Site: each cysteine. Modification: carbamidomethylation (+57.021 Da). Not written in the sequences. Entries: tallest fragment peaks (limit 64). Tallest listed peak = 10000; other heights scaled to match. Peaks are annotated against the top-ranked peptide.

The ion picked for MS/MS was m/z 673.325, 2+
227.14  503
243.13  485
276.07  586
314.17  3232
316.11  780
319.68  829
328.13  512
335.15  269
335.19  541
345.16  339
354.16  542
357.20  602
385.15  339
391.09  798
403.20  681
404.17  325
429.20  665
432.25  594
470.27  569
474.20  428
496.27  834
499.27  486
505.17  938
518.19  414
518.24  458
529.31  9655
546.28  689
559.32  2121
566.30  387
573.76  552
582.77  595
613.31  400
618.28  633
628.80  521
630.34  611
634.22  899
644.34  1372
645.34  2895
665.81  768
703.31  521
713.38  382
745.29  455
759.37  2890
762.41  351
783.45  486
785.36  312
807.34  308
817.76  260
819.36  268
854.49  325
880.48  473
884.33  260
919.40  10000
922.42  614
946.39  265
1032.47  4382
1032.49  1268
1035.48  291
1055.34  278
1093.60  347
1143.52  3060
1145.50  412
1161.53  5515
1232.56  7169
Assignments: y3 (432.25); y4 (529.31); y5 (644.34); y6 (759.37); y7 (919.40); y8 (1032.47); y9 (1161.53); y10 (1232.56); b3 (314.17); y9-H2O (1143.52); internal CDD (391.09); internal AELC (474.20); internal ELCD (518.19)
Putative IDs: {"IAELCDDPKER": 0.99}
Modified residues: only the fixed ones; Theoretical neutral mass: 1344.6344 Da; Share of listed intensity explained: 62%; Bonds covered: 8 of 10; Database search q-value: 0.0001; Protein match: Vinculin (VCL, P18206); Observed mass: 1344.635 Da; Order not shown by the fragments: K9-R11

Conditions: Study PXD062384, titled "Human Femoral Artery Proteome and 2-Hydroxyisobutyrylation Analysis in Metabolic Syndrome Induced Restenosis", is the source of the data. Species sampled: Homo sapiens. The peptides come from proteins digested with trypsin. MS instrument: timsTOF Pro. Fragments with a clear isotope pattern were recalculated as singly charged ions.